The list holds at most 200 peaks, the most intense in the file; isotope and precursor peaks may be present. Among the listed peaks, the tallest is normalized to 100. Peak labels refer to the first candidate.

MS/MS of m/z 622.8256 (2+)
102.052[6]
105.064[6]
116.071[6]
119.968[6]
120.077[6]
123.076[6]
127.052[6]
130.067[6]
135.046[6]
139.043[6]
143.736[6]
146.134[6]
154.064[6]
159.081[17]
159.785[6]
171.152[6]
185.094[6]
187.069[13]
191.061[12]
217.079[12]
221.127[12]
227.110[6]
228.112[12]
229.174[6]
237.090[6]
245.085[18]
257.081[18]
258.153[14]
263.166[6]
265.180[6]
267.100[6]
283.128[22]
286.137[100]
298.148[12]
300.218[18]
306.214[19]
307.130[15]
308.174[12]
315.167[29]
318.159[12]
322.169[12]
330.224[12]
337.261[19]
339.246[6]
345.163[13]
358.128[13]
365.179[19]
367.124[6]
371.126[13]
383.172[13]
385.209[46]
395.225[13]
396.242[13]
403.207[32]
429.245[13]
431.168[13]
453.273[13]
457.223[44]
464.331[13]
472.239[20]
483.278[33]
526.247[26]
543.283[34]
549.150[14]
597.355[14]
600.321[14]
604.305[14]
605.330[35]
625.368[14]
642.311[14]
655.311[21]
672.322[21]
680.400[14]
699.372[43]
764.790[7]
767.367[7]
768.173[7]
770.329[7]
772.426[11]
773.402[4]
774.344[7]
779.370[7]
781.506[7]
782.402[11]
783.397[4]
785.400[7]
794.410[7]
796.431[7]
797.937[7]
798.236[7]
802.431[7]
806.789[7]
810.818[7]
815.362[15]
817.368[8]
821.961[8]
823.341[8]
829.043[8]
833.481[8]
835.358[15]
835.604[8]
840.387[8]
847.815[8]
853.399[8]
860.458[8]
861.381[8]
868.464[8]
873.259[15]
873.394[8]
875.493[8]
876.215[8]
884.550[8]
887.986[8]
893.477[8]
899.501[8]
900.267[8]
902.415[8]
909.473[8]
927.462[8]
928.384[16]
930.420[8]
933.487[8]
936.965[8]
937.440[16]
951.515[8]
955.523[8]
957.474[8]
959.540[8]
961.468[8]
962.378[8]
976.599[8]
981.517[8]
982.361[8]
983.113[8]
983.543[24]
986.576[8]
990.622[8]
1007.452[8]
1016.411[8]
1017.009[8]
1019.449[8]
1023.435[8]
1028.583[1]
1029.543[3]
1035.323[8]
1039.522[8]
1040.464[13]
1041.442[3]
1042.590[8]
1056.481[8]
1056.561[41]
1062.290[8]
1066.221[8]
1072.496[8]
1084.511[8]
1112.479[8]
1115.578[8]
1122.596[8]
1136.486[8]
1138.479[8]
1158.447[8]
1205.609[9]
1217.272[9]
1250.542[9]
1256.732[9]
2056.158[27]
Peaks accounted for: y3 318.159; y7 773.402; y8 860.458; y9 959.540; b2 187.069; b3 286.137; b4 385.209; b5 472.239; b6 600.321; b7 699.372; b9 927.462; b10 1056.481; b8-H2O 794.410; b9-H2O 909.473; b10-NH3 1039.522; a2 159.081; a3 258.153; internal VSQ 315.167; internal VLDE 457.223; immonium E 102.052
Proposed sequence: DAVVSQVLDELG (almost certain)
Modified residues: none
Formula: C53H89N13O21
Calculated mass: 1243.6296 Da
Error: +5.7 ppm
Intensity explained: 21%
Cleavages seen: 8 of 11
Neutral mass: 1243.637 Da

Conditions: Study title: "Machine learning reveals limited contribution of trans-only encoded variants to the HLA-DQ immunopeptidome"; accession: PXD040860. Organism(s): Homo sapiens. Protease treatment was omitted before the peptides were measured. Spectra from TripleTOF 5600.